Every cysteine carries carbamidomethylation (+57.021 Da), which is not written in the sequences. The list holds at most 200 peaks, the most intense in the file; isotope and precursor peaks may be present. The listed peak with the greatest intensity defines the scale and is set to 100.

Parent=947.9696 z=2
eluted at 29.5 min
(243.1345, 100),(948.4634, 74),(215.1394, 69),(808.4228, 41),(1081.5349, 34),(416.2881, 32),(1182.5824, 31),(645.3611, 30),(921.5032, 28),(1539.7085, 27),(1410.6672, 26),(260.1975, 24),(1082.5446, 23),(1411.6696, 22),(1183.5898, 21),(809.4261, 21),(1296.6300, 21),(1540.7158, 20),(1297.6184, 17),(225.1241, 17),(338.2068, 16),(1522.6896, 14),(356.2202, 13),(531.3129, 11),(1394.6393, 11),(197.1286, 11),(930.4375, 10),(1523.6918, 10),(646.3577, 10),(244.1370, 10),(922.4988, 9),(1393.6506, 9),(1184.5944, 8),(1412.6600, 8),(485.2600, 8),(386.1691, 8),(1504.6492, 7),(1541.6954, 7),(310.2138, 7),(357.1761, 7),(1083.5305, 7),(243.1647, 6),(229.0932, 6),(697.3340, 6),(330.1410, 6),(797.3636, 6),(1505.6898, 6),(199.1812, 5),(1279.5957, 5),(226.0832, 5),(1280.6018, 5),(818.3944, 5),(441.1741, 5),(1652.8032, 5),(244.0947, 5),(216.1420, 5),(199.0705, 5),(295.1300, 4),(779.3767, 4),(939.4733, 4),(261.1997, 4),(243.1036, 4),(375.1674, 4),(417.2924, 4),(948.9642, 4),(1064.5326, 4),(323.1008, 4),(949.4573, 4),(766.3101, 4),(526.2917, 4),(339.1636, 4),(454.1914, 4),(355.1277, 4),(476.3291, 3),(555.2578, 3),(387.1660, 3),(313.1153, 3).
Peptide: ELIENNTCLYNDGVIK, probability 0.99
Backbone bonds with an ion: 12 of 15; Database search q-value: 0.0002; Precursor neutral mass: 1893.925 Da; Order taken from the database: E1-L2, G13-V14, I15-K16
Interpreted peaks: 215.1394 = a2; 216.1420 = a2+i; 225.1241 = b2-18; 226.0832 = internal-EN-18; 229.0932 = internal-NN; 243.1345 = b2; 244.0947 = internal-EN; 244.1370 = b2+i; 260.1975 = y2; 261.1997 = y2+i; 330.1410 = internal-NNT; 338.2068 = b3-18; 356.2202 = b3; 357.1761 = internal-IEN; 375.1674 = internal-TCL; 386.1691 = internal-NDGV; 416.2881 = y4; 417.2924 = y4+i; 485.2600 = b4; 531.3129 = y5; 645.3611 = y6; 697.3340 = y12-17^2; 797.3636 = b7-17; 808.4228 = y7; 809.4261 = y7+i; 818.3944 = y14-17^2; 921.5032 = y8; 922.4988 = y8+i; 1081.5349 = y9; 1082.5446 = y9+i; 1182.5824 = y10; 1183.5898 = y10+i; 1184.5944 = y10+2i; 1279.5957 = y11-17; 1280.6018 = y11-17+i; 1296.6300 = y11; 1393.6506 = y12-17; 1410.6672 = y12; 1411.6696 = y12+i; 1522.6896 = y13-17; 1523.6918 = y13-17+i; 1539.7085 = y13; 1540.7158 = y13+i; 1652.8032 = y14

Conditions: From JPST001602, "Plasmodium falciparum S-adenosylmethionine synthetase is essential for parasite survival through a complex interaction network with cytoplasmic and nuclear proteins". Sample details: organism: Plasmodium falciparum; strain: NF54; extract: streptavidin pull-down of biotinylated proteins; method: nanoLC-MS/MS Orbitrap Exploris 480 DDA positive mode. Digestion was done with trypsin. Fragmentation technique: HCD.